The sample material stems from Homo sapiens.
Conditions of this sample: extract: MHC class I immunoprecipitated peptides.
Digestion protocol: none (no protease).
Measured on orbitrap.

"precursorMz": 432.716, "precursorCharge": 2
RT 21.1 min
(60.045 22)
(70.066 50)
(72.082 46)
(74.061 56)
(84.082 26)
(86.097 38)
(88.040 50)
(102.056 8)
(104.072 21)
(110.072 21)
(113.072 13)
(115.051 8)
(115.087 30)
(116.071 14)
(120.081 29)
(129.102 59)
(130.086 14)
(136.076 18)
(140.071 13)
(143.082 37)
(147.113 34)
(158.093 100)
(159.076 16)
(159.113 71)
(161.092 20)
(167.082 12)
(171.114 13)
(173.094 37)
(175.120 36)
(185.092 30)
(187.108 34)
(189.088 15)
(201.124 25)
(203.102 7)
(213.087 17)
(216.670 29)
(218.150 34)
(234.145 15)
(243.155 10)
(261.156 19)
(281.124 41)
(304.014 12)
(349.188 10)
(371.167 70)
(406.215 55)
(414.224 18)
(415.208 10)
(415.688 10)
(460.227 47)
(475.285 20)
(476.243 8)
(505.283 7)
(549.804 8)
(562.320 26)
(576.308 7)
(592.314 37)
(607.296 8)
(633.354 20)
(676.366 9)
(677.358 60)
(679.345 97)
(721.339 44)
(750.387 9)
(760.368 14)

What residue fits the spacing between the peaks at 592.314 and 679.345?
With a residue mass of 87.032, serine (S) matches the gap of 87.031.

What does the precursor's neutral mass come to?
Computed: 863.417 Da. Method: (m/z − 1.00728) × 2.

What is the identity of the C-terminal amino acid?
K, that is, lysine.

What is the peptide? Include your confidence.
NASSVGMAK - secure

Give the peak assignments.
[(60.05, "Imm-S"), (72.08, "Imm-V"), (84.08, "Imm-K-NH3"), (129.10, "y1-H2O"), (130.09, "y1-NH3"), (147.11, "y1"), (158.09, "a2"), (201.12, "y2-NH3"), (218.15, "y2"), (349.19, "y3"), (406.22, "y4"), (505.28, "y5"), (592.31, "y6"), (679.35, "y7"), (750.39, "y8")]

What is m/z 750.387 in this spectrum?
The signal at m/z 750.387 is annotated y8: the last 8 residues (ASSVGMAK), charge 1+.

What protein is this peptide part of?
Phosphorylase b kinase regulatory subunit alpha, skeletal muscle isoform (PHKA1, P46020), residues 198 to 206; it is shared, with other genes numbering 1.

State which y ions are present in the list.
y1, y2, y3, y4, y5, y6, y7 and y8.

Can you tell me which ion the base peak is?
Assignment for m/z 158.093: a2, i.e. the first 2 residues (NA), charge 1+, minus CO.